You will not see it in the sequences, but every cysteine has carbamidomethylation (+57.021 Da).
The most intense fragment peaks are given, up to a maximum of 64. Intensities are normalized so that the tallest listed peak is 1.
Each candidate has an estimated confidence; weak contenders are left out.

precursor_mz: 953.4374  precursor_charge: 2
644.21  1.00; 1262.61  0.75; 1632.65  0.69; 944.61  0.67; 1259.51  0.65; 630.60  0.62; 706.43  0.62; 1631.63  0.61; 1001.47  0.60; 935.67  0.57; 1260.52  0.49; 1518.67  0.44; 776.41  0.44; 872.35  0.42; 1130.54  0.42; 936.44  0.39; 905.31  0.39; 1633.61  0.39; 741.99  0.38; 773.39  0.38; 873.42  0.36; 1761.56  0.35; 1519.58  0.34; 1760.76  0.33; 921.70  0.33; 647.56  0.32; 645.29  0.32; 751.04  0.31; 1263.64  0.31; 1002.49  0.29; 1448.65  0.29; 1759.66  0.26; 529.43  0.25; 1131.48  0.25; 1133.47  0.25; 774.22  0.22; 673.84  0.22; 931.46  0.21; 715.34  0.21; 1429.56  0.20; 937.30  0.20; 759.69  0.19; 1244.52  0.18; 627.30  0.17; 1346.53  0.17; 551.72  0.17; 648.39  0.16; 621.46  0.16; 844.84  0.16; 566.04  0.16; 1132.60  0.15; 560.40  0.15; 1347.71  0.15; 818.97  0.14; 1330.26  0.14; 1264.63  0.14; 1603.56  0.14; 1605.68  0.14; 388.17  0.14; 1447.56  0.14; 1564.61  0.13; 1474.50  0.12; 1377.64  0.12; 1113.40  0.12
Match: RGEGEDEVEEESTALQK [99%]
PTMs: none | Molecular formula: C76H124N22O35 | Calculated monoisotopic mass: 1904.8599 Da | Share of listed intensity explained: 64% | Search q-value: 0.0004 | Source protein: Remodeling and spacing factor 1 (RSF1, Q96T23) | Protein positions: 800-816 | Organism: Homo sapiens | Residues the ladder does not order: R1-E5
Assignments:
388.17 y3+
529.43 b5+
560.40 y5+
627.30 b6-NH3+
644.21 b6+
645.29 b6+ isotope
647.56 y6+
648.39 y6+ isotope
673.84 b12++
773.39 b7+
774.22 b7+ isotope
776.41 y7+
872.35 b8+
905.31 y8+
944.61 precursor-H2O++
1001.47 b9+
1002.49 b9+ isotope
1113.40 b10-NH3+
1130.54 b10+
1131.48 b10+ isotope
1133.47 y10+
1244.52 y11-H2O+
1259.51 b11+
1260.52 b11+ isotope
1262.61 y11+
1263.64 y11+ isotope
1346.53 b12+
1347.71 b12+ isotope
1377.64 y12+
1429.56 b13-H2O+
1447.56 b13+
1518.67 b14+
1519.58 b14+ isotope
1631.63 b15+
1632.65 b15+ isotope
1759.66 b16+
1760.76 b16+ isotope

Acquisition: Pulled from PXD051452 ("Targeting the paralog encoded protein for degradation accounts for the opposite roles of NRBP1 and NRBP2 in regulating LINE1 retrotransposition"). The analysed material came from Homo sapiens. The sample: strain: MCF-7; material: cells; extract: immunoprecipitate, in-gel trypsin digest. enzyme=trypsin. Fragments were measured at unit resolution, so match them within 0.5 m/z.